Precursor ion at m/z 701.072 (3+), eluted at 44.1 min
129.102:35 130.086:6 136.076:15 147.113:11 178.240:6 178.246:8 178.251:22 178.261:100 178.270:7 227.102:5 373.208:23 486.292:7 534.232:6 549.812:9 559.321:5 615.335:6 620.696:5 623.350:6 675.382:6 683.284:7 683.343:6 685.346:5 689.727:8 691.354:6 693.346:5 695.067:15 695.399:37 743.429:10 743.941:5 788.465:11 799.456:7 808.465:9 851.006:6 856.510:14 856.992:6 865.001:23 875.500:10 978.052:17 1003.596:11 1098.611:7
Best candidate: LERLYLSKNQLKELPEK (99%)
Bond coverage: 11 of 16
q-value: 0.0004
Protein's organism: Homo sapiens
Residues the ladder does not order: L1-Y5, P15-E16
Fragment annotation: 147.113 (y1 +K); 373.208 (y3 +PE); 486.292 (y4 +L); 615.335 (y5 +E); 743.429 (y6 +K); 856.510 (y7 +L); 1098.611 (y9 +NQ); 549.812 (y9²⁺); 675.382 (b5); 788.465 (b6 +L); 875.500 (b7 +S); 1003.596 (b8 +K); 559.321 (b9²⁺ +N); 623.350 (b10²⁺ +Q); 743.941 (b12²⁺ +LK); 808.465 (b13²⁺ +E); 865.001 (b14²⁺ +L); 978.052 (b16²⁺ +PE); 129.102 (y1-H2O); 130.086 (y1-NH3); 799.456 (b13-H2O²⁺); 695.067 (prec-H2O³⁺); 695.399 (prec-NH3³⁺); 227.102 (internal PE); 136.076 (Y immonium)

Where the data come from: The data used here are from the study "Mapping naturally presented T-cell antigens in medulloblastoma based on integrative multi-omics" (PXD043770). The sample was obtained from Homo sapiens. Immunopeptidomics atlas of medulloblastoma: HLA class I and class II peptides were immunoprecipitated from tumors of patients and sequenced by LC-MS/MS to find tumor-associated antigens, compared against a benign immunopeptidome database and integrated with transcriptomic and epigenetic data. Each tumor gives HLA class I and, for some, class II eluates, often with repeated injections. Recorded for this sample: material: brain tumor tissue; clinical group: medulloblastoma; extract: HLA class II immunoprecipitation (Tü39 and L243). Undigested sample; no protease applied. MS instrument: Orbitrap Fusion Lumos | fragmentation: HCD.